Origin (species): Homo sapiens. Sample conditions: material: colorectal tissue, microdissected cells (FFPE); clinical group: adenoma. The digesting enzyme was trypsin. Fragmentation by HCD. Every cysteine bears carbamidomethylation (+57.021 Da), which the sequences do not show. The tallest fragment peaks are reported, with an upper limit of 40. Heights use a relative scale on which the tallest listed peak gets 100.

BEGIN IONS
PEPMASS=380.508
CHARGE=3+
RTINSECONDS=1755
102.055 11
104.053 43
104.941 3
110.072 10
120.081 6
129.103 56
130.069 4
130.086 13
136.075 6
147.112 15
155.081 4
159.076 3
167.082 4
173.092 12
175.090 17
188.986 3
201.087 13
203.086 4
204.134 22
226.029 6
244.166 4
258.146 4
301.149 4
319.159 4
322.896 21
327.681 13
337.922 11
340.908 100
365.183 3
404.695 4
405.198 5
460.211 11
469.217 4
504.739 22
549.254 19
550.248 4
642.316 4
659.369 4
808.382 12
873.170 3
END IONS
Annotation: immonium E at 102.055, immonium M at 104.053, y1-18 at 129.103, y1-17 at 130.086, y1 at 147.112, a2 at 175.090, b2 at 203.086, y2 at 204.134, y3-18 at 301.149, y3 at 319.159, y7(2+) at 404.695, y8-18(2+) at 460.211, y8(2+) at 469.217, y9(2+) at 504.739, y5 at 549.254, y7 at 808.382
Assignment: MAEMKTEDGK (confident, 99%)
Calculated monoisotopic mass: 1138.4998 Da
Bonds covered: 7 of 9
Species: Homo sapiens
Neutral mass: 1138.502 Da
Order not fixed by the main ion series: M4-K5, T6-E7